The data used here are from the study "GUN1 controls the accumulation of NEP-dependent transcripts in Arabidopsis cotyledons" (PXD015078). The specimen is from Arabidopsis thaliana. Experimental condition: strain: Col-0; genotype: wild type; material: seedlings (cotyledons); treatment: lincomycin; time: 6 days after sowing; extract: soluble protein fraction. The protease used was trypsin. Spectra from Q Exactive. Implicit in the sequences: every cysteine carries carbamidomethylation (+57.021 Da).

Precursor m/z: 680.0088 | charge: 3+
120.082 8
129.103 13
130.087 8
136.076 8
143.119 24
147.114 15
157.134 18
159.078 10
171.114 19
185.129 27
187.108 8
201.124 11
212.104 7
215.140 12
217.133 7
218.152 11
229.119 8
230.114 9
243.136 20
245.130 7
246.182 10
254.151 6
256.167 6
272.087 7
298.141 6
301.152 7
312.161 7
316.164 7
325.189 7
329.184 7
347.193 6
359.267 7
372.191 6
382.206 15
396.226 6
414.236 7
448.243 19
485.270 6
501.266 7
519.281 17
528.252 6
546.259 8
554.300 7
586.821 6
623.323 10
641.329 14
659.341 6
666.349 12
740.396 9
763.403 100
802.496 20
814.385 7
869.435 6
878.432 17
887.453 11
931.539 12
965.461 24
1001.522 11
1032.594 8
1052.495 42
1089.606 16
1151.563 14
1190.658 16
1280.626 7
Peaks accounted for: y1 = 147.114, y2 = 218.152, y3 = 347.193, y4 = 448.243, y5 = 519.281, y6 = 666.349, y7 = 763.403, y7^2+ = 382.206, y8 = 878.432, y9 = 965.461, y10 = 1052.495, y11 = 1151.563, b2 = 185.129, b3 = 256.167, b5 = 414.236, b6 = 485.270, b8 = 659.341, b10 = 887.453, y1-H2O = 129.103, y1-NH3 = 130.087, y2-NH3 = 201.124, y3-H2O = 329.184, y5-H2O = 501.266, b4-H2O = 325.189, b5-H2O = 396.226, b7-H2O = 554.300, b8-H2O = 641.329, b9-H2O = 740.396, b10-H2O = 869.435, a2 = 157.134, internal-AS = 159.078, internal-SV = 187.108, internal-AAS-H2O = 212.104, internal-PF-CO = 217.133, internal-VE = 229.119, internal-AAS = 230.114, internal-PF = 245.130, internal-AASA = 301.152, internal-PFATE = 546.259, imm. F = 120.082
Call: LAASAASSVEVSSDPFATEAK
Assignment confidence: near certain
Monoisotopic mass: 2036.9902 Da | Matched intensity: 68% | Bond coverage: 16 of 20 | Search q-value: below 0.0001 | Neutral mass: 2037.005 Da